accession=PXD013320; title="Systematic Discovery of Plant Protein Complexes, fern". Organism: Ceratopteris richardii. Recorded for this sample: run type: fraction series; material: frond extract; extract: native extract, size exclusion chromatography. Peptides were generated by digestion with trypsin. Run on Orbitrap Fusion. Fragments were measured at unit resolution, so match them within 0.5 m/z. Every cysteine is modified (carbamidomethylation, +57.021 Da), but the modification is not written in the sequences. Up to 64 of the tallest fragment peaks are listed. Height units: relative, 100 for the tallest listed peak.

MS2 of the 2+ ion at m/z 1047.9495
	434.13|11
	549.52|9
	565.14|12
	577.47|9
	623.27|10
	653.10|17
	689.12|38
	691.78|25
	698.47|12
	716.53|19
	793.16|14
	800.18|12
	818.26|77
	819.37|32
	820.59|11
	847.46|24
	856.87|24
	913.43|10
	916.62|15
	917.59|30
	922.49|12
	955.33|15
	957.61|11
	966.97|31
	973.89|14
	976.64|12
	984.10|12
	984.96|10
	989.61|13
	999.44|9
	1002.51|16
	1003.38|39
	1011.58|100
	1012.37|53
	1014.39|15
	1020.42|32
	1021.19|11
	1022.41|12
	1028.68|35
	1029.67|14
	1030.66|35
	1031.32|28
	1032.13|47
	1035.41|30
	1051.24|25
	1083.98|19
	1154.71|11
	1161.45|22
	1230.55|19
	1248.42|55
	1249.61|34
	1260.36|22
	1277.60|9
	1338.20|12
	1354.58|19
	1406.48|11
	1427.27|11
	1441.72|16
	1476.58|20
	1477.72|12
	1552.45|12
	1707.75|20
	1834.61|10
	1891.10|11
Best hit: ASTETEDLSEDVEADNQNK (secure)
Molecular formula: C82H131N23O41 | Calculated mass: 2093.8873 Da | Bonds covered: 8 of 18 | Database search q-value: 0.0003 | Protein: Uncharacterized protein (KP509_34G055000, A0A8T2QK62) | Protein positions: 2625-2643 | Protein's organism: Ceratopteris richardii | Observed mass: 2093.884 Da
Fragment ions: 689.12 [y6] | 818.26 [y7] | 819.37 [y7 M+1] | 847.46 [b8] | 917.59 [y8] | 1003.38 [y18-H2O^2+] | 1014.39 [y9-H2O] | 1032.13 [y9] | 1035.41 [a10] | 1161.45 [y10] | 1230.55 [y11-H2O] | 1248.42 [y11] | 1249.61 [y11 M+1] | 1277.60 [b12] | 1406.48 [b13] | 1476.58 [y13] | 1477.72 [y13 M+1] | 1834.61 [b17]